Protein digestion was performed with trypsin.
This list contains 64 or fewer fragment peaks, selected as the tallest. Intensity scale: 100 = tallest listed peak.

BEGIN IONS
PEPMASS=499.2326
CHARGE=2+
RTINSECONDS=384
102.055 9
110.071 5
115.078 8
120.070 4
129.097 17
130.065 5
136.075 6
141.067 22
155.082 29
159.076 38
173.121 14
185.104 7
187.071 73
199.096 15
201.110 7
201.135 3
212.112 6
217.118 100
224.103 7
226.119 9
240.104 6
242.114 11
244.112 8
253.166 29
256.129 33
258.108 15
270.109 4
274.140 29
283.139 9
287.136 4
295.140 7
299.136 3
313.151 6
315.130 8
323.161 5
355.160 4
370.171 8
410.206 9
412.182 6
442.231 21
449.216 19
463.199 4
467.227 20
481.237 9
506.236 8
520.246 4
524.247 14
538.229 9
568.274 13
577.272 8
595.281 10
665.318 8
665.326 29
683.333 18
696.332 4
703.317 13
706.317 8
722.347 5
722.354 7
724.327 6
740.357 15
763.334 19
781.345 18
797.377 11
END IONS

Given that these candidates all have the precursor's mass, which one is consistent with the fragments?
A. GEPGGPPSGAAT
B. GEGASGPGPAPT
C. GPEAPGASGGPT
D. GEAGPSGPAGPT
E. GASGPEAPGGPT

D: GEAGPSGPAGPT. Matched ions (b and y): 1 for A, 6 for B, 6 for C, 11 for D and 5 for E.

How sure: very strong, 99%
Marked peaks: y2 +PT 217.118, y3 +G 274.140, y5 +PA 442.231, y8 +PSG 683.333, y9 +G 740.357, b2 +GE 187.071, b3 +A 258.108, b4 +G 315.130, b5 +P 412.182, b9 724.327, b10 +G 781.345, y1-H2O 102.055, y3-H2O 256.129, y6-H2O 481.237, y7-H2O 568.274, y8-H2O 665.326, y9-H2O 722.347, b7-H2O 538.229, b9-H2O 706.317, b10-H2O 763.334, a2 159.076, a4 287.136, a9 696.332, int GP 155.082, int GPS-H2O 224.103, int AGP 226.119, int GPS 242.114, int GPAG 283.139, int GPSG 299.136, int AGPS 313.151, int EAGP 355.160, int PSGPA 410.206, int PSGPAG 467.227